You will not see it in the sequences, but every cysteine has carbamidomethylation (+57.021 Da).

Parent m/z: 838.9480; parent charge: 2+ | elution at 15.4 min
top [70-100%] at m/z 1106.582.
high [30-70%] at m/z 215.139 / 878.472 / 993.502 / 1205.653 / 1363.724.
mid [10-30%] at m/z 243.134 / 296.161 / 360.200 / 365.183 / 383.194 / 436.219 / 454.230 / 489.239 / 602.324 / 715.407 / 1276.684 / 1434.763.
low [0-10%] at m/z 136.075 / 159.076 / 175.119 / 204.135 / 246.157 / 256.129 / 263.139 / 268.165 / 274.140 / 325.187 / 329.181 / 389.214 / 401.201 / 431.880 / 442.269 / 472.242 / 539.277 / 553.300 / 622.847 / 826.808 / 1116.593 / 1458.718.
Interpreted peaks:
  136.075 imm Y
  159.076 internal AS
  175.119 y1
  215.139 a2
  243.134 b2
  246.157 y2
  296.161 b3-H2O
  329.181 internal ASAV
  360.200 y3
  383.194 b4-H2O
  401.201 b4
  454.230 b5-H2O
  472.242 b5
  489.239 y4
  553.300 b6-H2O
  602.324 y5
  715.407 y6
  878.472 y7
  993.502 y8
  1106.582 y9
  1205.653 y10
  1276.684 y11
  1363.724 y12
  1434.763 y13
Possible peptides:
1. ELASAVIDYLLENAR - 0.99
Mods: none; Elemental formula: C74H121N19O25; Calculated mass: 1675.8781 Da; Precursor error: +2.0 ppm; Matched intensity: 85%; Bonds covered: 13 of 14; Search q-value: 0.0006; Residues whose order the peaks leave open: E1-L2

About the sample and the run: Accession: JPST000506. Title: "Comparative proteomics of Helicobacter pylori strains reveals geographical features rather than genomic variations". Proteolysis was carried out with trypsin.